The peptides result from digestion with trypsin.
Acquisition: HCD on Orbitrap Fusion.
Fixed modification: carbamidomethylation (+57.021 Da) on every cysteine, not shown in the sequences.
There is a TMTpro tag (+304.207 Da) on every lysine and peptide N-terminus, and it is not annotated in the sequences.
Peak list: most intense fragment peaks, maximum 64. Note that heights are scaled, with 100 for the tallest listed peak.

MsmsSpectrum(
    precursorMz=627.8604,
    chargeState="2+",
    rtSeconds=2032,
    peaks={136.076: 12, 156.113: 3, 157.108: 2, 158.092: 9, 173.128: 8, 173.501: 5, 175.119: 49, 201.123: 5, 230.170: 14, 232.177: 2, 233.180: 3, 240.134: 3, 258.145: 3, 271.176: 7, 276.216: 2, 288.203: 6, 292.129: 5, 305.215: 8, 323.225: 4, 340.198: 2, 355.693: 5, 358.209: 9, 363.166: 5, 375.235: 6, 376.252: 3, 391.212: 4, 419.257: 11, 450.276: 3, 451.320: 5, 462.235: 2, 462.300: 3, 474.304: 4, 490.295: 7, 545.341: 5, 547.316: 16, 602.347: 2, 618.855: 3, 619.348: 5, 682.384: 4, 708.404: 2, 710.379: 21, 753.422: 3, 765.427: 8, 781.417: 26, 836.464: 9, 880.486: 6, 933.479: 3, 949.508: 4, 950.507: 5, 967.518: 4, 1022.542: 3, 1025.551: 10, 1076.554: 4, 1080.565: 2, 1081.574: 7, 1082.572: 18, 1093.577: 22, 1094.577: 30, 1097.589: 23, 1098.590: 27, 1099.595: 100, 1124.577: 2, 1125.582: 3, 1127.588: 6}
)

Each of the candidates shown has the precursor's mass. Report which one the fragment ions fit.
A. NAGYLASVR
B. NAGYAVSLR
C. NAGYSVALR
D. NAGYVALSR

The answer is B.

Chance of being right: 99%
Assigned peaks: imm Y 136.076; y1-H2O 157.108; y1-NH3 158.092; y1 175.119; int(AVS-H2O) 240.134; int(AVS) 258.145; y2-NH3 271.176; y2 288.203; int(AGY) 292.129; tag ion 305.215; y3-NH3 358.209; int(AGYA) 363.166; y3 375.235; b1 419.257; a2 462.300; y4 474.304; b2 490.295; y5 545.341; b3 547.316; parent-H2O(2+) 618.855; parent-NH3(2+) 619.348; a4 682.384; y6 708.404; b4 710.379; a5 753.422; y7 765.427; b5 781.417; y8 836.464; b6 880.486; b7-H2O 949.508; b7 967.518